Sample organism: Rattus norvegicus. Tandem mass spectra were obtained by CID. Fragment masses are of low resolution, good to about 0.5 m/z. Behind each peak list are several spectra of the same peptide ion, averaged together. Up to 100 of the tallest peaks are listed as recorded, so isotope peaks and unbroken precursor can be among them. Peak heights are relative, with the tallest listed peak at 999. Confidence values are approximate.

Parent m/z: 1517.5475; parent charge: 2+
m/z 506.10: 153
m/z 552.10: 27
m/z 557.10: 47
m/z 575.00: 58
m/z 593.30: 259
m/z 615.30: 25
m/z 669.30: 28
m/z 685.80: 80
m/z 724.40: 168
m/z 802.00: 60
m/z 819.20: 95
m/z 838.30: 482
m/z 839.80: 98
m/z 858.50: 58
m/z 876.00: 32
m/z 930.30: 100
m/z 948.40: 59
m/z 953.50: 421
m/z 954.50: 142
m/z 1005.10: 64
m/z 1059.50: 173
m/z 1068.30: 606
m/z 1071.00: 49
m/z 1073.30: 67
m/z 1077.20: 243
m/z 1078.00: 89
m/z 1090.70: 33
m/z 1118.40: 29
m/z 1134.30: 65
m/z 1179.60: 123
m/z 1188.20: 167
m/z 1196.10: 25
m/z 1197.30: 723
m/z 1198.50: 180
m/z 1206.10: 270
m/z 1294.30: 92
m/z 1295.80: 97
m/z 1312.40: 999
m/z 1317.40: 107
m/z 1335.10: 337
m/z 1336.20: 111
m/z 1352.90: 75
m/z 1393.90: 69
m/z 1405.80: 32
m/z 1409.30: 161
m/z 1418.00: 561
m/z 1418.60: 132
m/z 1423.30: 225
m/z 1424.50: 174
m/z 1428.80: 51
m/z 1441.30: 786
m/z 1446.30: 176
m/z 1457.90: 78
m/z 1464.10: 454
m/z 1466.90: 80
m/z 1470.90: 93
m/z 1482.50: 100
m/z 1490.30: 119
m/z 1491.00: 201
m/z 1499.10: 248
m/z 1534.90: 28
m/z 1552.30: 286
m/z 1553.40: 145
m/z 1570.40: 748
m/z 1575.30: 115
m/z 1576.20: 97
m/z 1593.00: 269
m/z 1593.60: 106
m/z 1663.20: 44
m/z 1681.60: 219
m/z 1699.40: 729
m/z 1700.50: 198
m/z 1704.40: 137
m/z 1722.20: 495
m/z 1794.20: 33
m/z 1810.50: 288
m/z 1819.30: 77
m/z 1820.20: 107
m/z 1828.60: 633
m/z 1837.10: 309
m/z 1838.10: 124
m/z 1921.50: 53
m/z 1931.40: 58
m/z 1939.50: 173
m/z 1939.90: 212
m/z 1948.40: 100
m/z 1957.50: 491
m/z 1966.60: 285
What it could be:
1. AQMEDEDEEEEEEEDEDDNMSTVMR - 99%
Molecular formula: C115H176N30O60S3 | Calculated monoisotopic mass: 3033.0805 Da | Bonds covered: 16 of 24 | Protein's organism: Rattus norvegicus | Stretches of unproven order: A1-Q2, M3-D5, E6-D7, T22-R25
Explained peaks:
* 506.10 = y4
* 593.30 = y5
* 724.40 = y6
* 838.30 = y7
* 953.50 = y8
* 1068.30 = y9
* 1197.30 = y10
* 1312.40 = y11
* 1441.30 = y12
* 1570.40 = y13
* 1699.40 = y14
* 1828.60 = y15
* 1957.50 = y16
* 1418.00 = y23^2+
* 575.00 = b5
* 819.20 = b7
* 1077.20 = b9
* 1206.10 = b10
* 1335.10 = b11
* 1464.10 = b12
* 1593.60 = b13
* 1722.20 = b14
* 1966.60 = b16
* 1294.30 = y11-18
* 1423.30 = y12-18
* 1810.50 = y15-18
* 1939.50 = y16-18
* 557.10 = b5-18
* 802.00 = b7-17
* 930.30 = b8-18
* 1188.20 = b10-18
* 1317.40 = b11-18
* 1446.30 = b12-18
* 1575.30 = b13-18
* 1704.40 = b14-18
* 1819.30 = b15-18
* 1948.40 = b16-18
* 954.50 = y8 M+1
* 1078.00 = b9 M+1
* 1198.50 = y10 M+1
* 1336.20 = b11 M+1
* 1424.50 = y12-18 M+1
* 1576.20 = b13-18 M+1
* 1700.50 = y14 M+1